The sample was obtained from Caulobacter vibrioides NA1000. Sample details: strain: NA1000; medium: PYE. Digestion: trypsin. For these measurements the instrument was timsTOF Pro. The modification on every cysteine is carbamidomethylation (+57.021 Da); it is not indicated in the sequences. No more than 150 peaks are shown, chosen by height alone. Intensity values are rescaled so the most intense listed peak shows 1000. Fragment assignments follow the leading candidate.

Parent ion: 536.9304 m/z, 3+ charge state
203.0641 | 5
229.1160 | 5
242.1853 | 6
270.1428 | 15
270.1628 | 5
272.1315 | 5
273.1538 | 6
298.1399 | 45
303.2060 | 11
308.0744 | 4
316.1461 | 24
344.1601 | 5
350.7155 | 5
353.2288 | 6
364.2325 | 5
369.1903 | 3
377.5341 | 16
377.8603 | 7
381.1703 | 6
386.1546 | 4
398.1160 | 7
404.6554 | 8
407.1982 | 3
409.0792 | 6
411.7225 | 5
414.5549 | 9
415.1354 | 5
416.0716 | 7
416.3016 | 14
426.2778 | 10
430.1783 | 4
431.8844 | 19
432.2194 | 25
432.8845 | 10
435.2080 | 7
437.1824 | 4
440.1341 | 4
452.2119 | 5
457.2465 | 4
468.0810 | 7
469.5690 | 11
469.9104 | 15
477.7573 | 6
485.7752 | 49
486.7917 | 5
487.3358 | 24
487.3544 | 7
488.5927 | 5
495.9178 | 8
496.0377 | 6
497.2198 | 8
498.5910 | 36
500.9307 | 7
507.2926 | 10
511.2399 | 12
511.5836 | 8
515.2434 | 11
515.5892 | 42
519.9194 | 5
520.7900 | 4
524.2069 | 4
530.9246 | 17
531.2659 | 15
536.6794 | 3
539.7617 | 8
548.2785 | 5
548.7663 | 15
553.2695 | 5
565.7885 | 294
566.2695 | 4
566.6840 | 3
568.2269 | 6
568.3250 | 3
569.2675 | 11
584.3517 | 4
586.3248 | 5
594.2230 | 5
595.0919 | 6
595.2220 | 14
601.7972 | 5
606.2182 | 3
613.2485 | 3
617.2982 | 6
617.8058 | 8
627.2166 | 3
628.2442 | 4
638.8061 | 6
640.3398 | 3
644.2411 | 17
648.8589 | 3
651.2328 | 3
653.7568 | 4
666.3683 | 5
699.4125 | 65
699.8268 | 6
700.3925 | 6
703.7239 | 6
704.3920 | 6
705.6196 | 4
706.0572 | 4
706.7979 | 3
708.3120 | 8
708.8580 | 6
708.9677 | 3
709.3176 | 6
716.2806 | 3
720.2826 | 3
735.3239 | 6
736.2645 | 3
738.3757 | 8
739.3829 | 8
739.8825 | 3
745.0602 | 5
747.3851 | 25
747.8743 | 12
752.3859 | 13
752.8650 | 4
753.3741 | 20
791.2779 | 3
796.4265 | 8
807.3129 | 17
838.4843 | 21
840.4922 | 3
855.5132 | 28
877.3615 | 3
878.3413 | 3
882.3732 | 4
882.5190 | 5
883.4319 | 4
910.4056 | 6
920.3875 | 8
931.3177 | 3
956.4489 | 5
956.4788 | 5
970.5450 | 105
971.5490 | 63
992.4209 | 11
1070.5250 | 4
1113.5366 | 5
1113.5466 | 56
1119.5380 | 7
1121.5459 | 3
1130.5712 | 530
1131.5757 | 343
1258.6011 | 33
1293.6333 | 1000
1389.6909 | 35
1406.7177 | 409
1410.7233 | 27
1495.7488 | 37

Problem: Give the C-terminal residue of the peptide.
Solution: R = arginine.

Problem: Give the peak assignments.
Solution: 416.3016 (y3 +LKR), 487.3358 (y4 +A), 699.4125 (y6 +PD), 855.5132 (y7 +R), 970.5450 (y8 +D), 485.7752 (y8^2+), 1130.5712 (y9 +C), 565.7885 (y9^2+), 1293.6333 (y10 +Y), 431.8844 (y10^3+), 1406.7177 (y11 +L), 747.3851 (y12^2+ +S), 498.5910 (y12^3+), 203.0641 (b2 +DS), 316.1461 (b3 +L), 584.3517 (y5-18), 838.4843 (y7-17), 1113.5466 (y9-17), 638.8061 (y10-17^2+), 1389.6909 (y11-17), 738.3757 (y12-18^2+), 298.1399 (b3-18), 736.2645 (b6-18), 530.9246 (parent-18^3+), 242.1853 (int. LK), 369.1903 (int. DRP), 437.1824 (int. LYC), 432.2194 (y10^3+ M+1), 971.5490 (y8 M+1), 1131.5757 (y9 M+1)

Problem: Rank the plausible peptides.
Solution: DSLYCDRPDALKR
Confidence: very high, 99%